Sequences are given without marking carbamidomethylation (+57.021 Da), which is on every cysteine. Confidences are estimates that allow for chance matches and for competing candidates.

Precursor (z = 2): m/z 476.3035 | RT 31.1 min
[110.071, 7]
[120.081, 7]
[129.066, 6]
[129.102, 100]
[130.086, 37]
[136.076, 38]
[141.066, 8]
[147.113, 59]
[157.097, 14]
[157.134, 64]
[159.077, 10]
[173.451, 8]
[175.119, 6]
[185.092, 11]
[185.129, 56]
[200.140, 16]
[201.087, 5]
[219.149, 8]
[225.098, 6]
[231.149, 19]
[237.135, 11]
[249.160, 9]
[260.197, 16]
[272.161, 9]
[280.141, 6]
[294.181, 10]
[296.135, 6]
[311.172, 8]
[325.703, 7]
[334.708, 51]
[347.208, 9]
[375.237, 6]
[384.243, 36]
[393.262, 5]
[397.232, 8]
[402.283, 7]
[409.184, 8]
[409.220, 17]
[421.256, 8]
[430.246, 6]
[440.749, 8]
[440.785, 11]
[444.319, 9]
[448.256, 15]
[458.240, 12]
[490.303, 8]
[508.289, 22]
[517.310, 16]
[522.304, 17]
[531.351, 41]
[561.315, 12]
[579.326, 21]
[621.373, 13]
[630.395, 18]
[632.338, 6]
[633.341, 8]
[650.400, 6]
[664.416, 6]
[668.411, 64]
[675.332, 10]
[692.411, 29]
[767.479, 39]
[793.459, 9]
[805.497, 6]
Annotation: 110.071: H immonium, 129.102: y1-H2O, 130.086: y1-NH3, 141.066: SA-H2O internal, 147.113: y1, 157.134: a2, 159.077: SA internal, 185.129: b2, 225.098: HS internal, 237.135: VH internal, 260.197: y2, 272.161: SAL internal, 296.135: HSA internal, 325.703: y6-H2O 2+, 334.708: y6 2+, 375.237: y7-H2O 2+, 384.243: y7 2+, 393.262: a4, 409.220: HSAL internal, 421.256: b4, 440.785: y8 2+, 444.319: y4, 508.289: b5, 531.351: y5, 561.315: b6-H2O, 579.326: b6, 650.400: y6-H2O, 664.416: a7, 668.411: y6, 692.411: b7, 767.479: y7, 805.497: b8
Leading candidate: ALVHSALLK
Confidence: high
Modifications: none; Theoretical neutral mass: 950.5913 Da; Matched intensity: 69%; Bonds covered: 8 of 8; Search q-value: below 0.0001; Protein: Peroxiredoxin-like protein (SMUL_1923, A0AA86DYF0); Location: 2-10; Taxon: Sulfurospirillum multivorans; Precursor neutral mass: 950.592 Da; Stretches of unproven order: none

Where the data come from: The study covers Sulfurospirillum multivorans and Sulfurospirillum cavolei NBRC 109482. The sample: material: cells; extract: crude extract, short SDS gel cleanup. The digestion used trypsin. MS2 spectra: HCD, acquired on Orbitrap Fusion.